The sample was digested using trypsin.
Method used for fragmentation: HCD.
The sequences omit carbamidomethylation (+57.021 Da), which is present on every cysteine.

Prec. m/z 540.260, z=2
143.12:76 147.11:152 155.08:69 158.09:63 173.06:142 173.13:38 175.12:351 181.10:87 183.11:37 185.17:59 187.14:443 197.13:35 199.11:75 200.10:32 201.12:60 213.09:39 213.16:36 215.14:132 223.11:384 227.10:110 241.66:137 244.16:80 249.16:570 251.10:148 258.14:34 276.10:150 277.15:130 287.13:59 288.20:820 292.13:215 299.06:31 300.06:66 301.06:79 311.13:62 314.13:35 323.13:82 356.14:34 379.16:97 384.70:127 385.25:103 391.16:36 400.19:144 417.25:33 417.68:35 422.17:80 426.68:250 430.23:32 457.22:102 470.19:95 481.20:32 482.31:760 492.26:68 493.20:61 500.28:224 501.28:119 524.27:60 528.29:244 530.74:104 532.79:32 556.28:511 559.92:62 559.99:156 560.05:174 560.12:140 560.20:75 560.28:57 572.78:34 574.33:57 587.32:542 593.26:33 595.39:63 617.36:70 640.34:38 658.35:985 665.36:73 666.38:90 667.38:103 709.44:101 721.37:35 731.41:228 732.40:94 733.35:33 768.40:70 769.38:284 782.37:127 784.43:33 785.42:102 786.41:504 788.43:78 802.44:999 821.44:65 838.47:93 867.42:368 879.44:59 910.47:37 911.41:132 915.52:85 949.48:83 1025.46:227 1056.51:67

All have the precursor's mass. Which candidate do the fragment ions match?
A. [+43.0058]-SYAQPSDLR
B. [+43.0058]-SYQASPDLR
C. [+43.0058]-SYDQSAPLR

The answer is B. Matches (b and y ions) = 6 for A, 9 for B and 5 for C.

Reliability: confident, 99%
Fragment matches:
175.12: y1
288.20: y2
500.28: y4
587.32: y5
658.35: y6
786.41: y7
949.48: y8
422.17: b3
493.20: b4
158.09: y1-NH3
640.34: y6-H2O
768.40: y7-H2O
769.38: y7-NH3
384.70: y7-H2O++
276.10: b2-H2O
287.13: int QAS